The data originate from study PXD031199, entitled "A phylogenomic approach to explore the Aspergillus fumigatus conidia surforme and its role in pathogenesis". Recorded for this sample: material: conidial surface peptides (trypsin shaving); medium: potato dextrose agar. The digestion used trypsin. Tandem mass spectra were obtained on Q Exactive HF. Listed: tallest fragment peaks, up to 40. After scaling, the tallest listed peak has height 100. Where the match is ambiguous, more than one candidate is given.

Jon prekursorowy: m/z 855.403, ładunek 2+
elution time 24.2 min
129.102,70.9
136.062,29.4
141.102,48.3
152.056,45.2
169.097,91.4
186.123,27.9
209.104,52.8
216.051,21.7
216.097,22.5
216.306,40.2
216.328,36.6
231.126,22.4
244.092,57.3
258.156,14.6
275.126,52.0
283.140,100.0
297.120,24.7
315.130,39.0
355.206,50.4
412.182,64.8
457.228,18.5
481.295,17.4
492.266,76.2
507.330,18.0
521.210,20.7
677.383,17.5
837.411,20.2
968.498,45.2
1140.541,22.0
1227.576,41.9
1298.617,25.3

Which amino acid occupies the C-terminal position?
K, that is, lysine.

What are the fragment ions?
355.206 [y_3 +HAK] | 492.266 [y_4 +H] | 677.383 [y_6 +GK] | 968.498 [y_9 +GSF] | 1140.541 [y_11 +GD] | 1227.576 [y_12 +S] | 1298.617 [y_13 +A] | 169.097 [b_2 +PA] | 283.140 [b_3 +N] | 412.182 [b_4 +E] | 129.102 [y_1-H2O] | 141.102 [a_2] | 186.123 [int. GK] | 209.104 [int. HA] | 216.097 [int. ASG] | 244.092 [int. NE] | 275.126 [int. HH] | 297.120 [int. ANE-H2O] | 315.130 [int. ANE]

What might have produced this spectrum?
1. PANEASGDGSFGKHHAK: 99%

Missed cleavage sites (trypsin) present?
1; cleavage was missed after K13.

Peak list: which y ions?
y3, y4, y6, y9, y11, y12 and y13.

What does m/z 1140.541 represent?
That's y_11 at m/z 1140.541, in other words the last 11 residues (GDGSFGKHHAK), charge 1+.